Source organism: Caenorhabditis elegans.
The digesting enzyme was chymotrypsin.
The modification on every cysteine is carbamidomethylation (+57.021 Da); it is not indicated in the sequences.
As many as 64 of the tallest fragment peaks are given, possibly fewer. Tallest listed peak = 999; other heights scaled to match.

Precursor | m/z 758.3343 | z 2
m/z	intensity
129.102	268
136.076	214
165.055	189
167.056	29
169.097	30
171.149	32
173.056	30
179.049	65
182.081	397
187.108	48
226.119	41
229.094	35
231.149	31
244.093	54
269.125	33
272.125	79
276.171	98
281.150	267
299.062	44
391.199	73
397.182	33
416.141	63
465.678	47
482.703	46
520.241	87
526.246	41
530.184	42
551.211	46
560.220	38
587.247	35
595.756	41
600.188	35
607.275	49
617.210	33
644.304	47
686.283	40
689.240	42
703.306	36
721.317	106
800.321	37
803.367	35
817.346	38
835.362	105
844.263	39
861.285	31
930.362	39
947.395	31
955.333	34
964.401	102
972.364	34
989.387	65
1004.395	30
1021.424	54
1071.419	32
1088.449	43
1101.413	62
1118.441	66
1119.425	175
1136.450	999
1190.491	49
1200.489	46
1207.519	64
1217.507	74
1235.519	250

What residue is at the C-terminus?
That is tyrosine (Y).

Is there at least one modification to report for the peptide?
Negative.

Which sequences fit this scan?
FKDESNNEGDVVY (98%)

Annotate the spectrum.
182.081 y1; 281.150 y2; 276.171 b2; 391.199 b3; 520.241 b4; 607.275 b5; 721.317 b6; 835.362 b7; 964.401 b8; 482.703 b8^2; 1021.424 b9; 1136.450 b10; 1235.519 b11; 703.306 b6-H2O; 817.346 b7-H2O; 1004.395 b9-NH3; 1118.441 b10-H2O; 1119.425 b10-NH3; 560.220 b10-NH3^2; 1217.507 b11-H2O; 1207.519 a11; 173.056 int(GD); 229.094 int(NN); 244.093 int(NE); 272.125 int(GDV); 416.141 int(NEGD); 136.076 imm Y

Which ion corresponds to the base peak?
The peak at m/z 1136.450 is b10: the first 10 residues (FKDESNNEGD), charge 1+.

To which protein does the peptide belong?
Steroidogenic acute regulatory-like protein 1 (strl-1, O17883), residues 73 to 85.

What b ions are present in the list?
b2, b3, b4, b5, b6, b7, b8, b9, b10 and b11.